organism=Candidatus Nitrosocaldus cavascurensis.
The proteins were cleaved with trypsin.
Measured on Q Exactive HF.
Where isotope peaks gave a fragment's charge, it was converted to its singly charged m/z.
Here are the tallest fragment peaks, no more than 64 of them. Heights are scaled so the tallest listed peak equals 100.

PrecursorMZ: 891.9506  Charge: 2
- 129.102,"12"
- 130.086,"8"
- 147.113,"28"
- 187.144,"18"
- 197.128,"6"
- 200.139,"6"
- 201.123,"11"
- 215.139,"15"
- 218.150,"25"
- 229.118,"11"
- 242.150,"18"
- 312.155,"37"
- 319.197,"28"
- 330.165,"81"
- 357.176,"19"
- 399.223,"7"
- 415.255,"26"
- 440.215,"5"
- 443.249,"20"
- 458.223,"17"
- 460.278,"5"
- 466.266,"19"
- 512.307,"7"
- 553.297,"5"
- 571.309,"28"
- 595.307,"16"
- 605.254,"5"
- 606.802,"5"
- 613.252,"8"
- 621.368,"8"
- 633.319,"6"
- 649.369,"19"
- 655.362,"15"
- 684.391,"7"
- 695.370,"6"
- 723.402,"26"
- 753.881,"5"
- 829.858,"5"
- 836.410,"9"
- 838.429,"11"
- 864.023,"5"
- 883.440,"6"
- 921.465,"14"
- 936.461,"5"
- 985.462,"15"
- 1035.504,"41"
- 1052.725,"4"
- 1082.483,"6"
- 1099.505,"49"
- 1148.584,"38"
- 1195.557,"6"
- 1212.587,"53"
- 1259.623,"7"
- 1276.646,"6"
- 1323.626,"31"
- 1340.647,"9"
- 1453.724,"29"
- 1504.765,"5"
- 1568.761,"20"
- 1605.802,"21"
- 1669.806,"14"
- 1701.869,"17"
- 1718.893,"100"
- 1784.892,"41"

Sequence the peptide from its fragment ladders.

The precursor sits at m/z 891.9506 with charge 2+, so the neutral mass is 1781.887 Da.

y series, C-terminal residue first, counted from water plus a proton (19.018):
y1 147.113: +128.095 = K
y2 218.150: +71.037 = A
y3 319.197: +101.047 = T
y4 466.266: +147.069 = F
y5 595.307: +129.041 = E
y6 723.402: +128.095 = K
y7 838.429: +115.027 = D
y8 985.462: +147.033 = M(+15.99)
y9 1099.505: +114.043 = N
y10 1212.587: +113.082 = L/I
y11 1340.647: +128.060 = Q
y12 1453.724: +113.077 = L/I
y13 1568.761: +115.037 = D
y14 1669.806: +101.045 = T
Last y ion to MH+: 113.09 = L/I

b ions: N-terminus first, starting mass one proton (1.007):
b2 215.139: +214.132 = a mass that would fit L/I + T
b3 330.165: +115.026 = D
b4 443.249: +113.084 = L/I
b5 571.309: +128.060 = Q
b6 684.391: +113.082 = L/I

The peptide ITDLQLNM[Oxidation]DKEFTAK is the match, with a theoretical mass of 1781.887 Da. Caveat: nothing in these steps tells L from I.

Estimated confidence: 99%
Peaks accounted for: 129.10 y1-H2O+, 130.09 y1-NH3+, 147.11 y1+, 187.14 a2+, 197.13 b2-H2O+, 200.14 y2-H2O+, 201.12 y2-NH3+, 215.14 b2+, 218.15 y2+, 229.12 internal DL, 242.15 internal LQ, 312.16 b3-H2O+, 319.20 y3+, 330.17 b3+, 357.18 internal DLQ, 415.26 a4+, 443.25 b4+, 458.22 internal TDLQ, 466.27 y4+, 553.30 b5-H2O+, 571.31 b5+, 595.31 y5+, 606.80 y10++, 684.39 b6+, 723.40 y6+, 838.43 y7+, 883.44 precursor-NH3++, 921.47 y8-CH4SO+, 985.46 y8+, 1035.50 y9-CH4SO+, 1082.48 y9-NH3+, 1099.51 y9+, 1195.56 y10-NH3+, 1212.59 y10+, 1276.65 y11-CH4SO+, 1323.63 y11-NH3+, 1340.65 y11+, 1453.72 y12+, 1504.77 y13-CH4SO+, 1568.76 y13+, 1605.80 y14-CH4SO+, 1669.81 y14+